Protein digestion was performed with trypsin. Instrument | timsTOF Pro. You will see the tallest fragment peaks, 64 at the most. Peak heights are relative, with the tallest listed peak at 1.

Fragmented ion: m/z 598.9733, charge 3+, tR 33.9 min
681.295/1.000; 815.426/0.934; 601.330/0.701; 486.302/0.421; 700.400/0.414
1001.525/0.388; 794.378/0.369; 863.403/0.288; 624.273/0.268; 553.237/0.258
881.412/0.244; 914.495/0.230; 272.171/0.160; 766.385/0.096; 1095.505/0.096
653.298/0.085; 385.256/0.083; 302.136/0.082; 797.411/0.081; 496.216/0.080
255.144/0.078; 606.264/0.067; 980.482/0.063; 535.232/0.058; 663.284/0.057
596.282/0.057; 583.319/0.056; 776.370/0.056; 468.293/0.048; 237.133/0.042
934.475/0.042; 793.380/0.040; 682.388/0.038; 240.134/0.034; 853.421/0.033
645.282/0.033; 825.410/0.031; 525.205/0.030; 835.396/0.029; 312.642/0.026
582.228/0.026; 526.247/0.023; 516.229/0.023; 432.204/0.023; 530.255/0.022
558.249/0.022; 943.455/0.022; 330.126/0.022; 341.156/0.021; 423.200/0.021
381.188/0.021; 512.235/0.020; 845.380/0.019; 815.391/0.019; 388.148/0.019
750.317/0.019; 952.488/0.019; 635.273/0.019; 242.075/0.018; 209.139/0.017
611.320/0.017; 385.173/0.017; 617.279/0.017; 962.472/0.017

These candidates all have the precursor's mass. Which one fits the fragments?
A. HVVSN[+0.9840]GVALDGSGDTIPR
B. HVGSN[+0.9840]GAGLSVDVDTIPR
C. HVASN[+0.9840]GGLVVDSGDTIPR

Pick B, HVGSN[+0.9840]GAGLSVDVDTIPR.

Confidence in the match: 0.99
Ions assigned: a2 209.139 | b2 237.133 | y2-NH3 255.144 | y2 272.171 | internal SVD 302.136 | b7²⁺ 312.642 | b8²⁺ 341.156 | b4 381.188 | y3 385.256 | b10-H2O²⁺ 432.204 | y4-H2O 468.293 | y4 486.302 | b5 496.216 | b6-H2O 535.232 | b6 553.237 | y5-H2O 583.319 | a7 596.282 | y5 601.330 | b7-H2O 606.264 | b7 624.273 | a8 653.298 | b8-H2O 663.284 | b8 681.295 | y6-H2O 682.388 | y6 700.400 | a9 766.385 | b9-H2O 776.370 | b9 794.378 | y7-H2O 797.411 | y7 815.426 | a10 853.421 | b10-H2O 863.403 | b10 881.412 | y8 914.495 | a11 952.488 | b11-H2O 962.472 | b11 980.482 | y9 1001.525 | b12 1095.505